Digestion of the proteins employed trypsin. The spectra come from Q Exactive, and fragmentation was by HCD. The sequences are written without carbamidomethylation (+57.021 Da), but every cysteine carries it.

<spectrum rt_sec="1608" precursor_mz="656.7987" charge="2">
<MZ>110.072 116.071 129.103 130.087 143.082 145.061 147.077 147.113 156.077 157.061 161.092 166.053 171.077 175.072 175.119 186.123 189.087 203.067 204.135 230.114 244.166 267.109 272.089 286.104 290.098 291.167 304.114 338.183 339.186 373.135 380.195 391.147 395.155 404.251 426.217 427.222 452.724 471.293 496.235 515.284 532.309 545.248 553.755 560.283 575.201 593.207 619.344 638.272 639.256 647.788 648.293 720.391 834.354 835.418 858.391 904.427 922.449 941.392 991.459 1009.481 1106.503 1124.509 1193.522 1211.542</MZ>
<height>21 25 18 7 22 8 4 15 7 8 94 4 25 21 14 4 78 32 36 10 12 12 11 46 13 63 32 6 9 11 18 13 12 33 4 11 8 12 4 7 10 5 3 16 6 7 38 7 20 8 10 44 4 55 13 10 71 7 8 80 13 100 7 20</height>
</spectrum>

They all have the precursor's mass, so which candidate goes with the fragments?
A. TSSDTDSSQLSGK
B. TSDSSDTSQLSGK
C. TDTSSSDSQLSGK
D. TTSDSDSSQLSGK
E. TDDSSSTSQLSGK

B, sequence TSDSSDTSQLSGK.

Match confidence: 0.99
Peak assignments: 129.10 -> y1-H2O, 130.09 -> y1-NH3, 145.06 -> int. SG, 147.08 -> int. SS-CO, 147.11 -> y1, 157.06 -> int. SS-H2O, 161.09 -> a2, 171.08 -> b2-H2O, 175.07 -> int. SS, 186.12 -> y2-H2O, 189.09 -> b2, 203.07 -> int. SD, 204.14 -> y2, 272.09 -> int. SDS-H2O, 286.10 -> b3-H2O, 290.10 -> int. SDS, 291.17 -> y3, 304.11 -> b3, 373.14 -> b4-H2O, 391.15 -> b4, 404.25 -> y4, 452.72 -> y9-H2O^2, 496.24 -> y10-H2O^2, 515.28 -> y5-NH3, 532.31 -> y5, 553.76 -> y11-H2O^2, 575.20 -> b6-H2O, 593.21 -> b6, 619.34 -> y6, 647.79 -> prec-H2O^2, 648.29 -> prec-H2O^2+i, 720.39 -> y7, 835.42 -> y8, 922.45 -> y9, 1009.48 -> y10, 1106.50 -> y11-H2O, 1124.51 -> y11, 1193.52 -> y12-H2O, 1211.54 -> y12